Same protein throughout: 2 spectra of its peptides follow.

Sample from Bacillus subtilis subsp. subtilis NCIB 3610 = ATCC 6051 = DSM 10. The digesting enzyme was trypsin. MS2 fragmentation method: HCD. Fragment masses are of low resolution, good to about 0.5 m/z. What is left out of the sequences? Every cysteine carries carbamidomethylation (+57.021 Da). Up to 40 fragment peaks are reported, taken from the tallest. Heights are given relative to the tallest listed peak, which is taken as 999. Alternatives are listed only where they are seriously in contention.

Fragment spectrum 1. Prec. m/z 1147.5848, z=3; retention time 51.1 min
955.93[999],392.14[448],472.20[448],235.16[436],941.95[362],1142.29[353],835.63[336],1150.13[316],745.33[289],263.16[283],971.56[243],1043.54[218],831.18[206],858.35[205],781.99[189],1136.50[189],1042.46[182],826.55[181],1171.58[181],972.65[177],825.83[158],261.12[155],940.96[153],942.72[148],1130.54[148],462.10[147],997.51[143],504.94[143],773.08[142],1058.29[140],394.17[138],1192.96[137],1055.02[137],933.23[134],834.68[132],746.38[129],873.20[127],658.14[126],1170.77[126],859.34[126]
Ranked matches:
#1 MMELTGKHELYDNPLHPYTQALLSSVPVTR - 99%
Labelled peaks:
235.16 a2
263.16 b2
392.14 b3
472.20 y4
658.14 y6
745.33 y7
746.38 y7 iso1
781.99 b13^2
825.83 y15-18^2
858.35 y8
859.34 y8 iso1
955.93 b16^2
971.56 y9
972.65 y9 iso1
997.51 y18^2
1042.46 y10
1055.02 y19^2
1136.50 y20^2 or b19^2
1170.77 y11
1192.96 y21^2

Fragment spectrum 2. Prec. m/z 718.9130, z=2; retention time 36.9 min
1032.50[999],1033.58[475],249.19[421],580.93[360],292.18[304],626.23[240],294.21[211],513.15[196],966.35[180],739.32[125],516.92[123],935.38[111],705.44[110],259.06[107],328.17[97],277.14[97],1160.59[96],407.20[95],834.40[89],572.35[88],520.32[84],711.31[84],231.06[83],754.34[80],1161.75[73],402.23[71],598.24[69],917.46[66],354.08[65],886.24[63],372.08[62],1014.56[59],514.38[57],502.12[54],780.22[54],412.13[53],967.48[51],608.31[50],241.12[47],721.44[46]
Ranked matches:
#1 LYKPTEGQILFK - 99%
Labelled peaks:
249.19 a2
259.06 b2-18
277.14 b2
294.21 y2
407.20 y3
502.12 b4
516.92 y9^2
520.32 y4
580.93 y10^2
705.44 y6
834.40 y7
935.38 y8
1014.56 y9-18
1032.50 y9
1033.58 y9 iso1
1160.59 y10
1161.75 y10 iso1

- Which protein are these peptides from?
  Oligopeptide transport ATP-binding protein AppF (appF, P42065).

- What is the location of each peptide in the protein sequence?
  LYKPTEGQILFK (69-80), MMELTGKHELYDNPLHPYTQALLSSVPVTR (239-268).

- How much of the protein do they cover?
  Coverage = 42/329 residues = 13%.